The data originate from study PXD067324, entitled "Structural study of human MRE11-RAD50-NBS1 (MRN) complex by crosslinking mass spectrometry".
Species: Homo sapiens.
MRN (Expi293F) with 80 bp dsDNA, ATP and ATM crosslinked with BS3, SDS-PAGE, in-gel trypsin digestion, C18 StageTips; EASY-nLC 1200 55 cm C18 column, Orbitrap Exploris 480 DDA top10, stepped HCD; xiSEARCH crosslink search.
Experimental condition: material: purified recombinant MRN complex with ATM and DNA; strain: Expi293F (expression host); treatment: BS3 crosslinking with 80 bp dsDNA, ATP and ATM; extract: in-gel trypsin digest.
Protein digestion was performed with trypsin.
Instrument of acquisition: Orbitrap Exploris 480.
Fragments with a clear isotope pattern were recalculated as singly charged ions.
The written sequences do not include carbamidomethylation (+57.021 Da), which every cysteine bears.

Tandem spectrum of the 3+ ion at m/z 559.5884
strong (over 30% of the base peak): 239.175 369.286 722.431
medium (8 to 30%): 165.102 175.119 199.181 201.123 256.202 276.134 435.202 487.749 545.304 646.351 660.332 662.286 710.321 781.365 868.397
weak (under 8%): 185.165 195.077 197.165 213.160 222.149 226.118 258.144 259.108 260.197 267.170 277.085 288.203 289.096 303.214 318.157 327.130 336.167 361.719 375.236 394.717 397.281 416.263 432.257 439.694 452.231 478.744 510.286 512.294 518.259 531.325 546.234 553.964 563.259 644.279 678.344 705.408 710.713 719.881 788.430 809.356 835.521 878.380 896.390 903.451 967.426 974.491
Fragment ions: {"435.20": "y3 +CQK", "563.26": "y4 +Q", "710.32": "y5 +F", "781.37": "y6 +A", "868.40": "y7 +S", "662.29": "b5", "809.36": "b6 +F", "896.39": "b7 +S", "967.43": "b8 +A", "258.14": "y2-17", "546.23": "y4-17", "644.28": "b5-18", "878.38": "b7-18", "439.69": "b7-18(2+)"}
Proposed sequence: YRP(+15.99)NDFSAFQCQK [about even]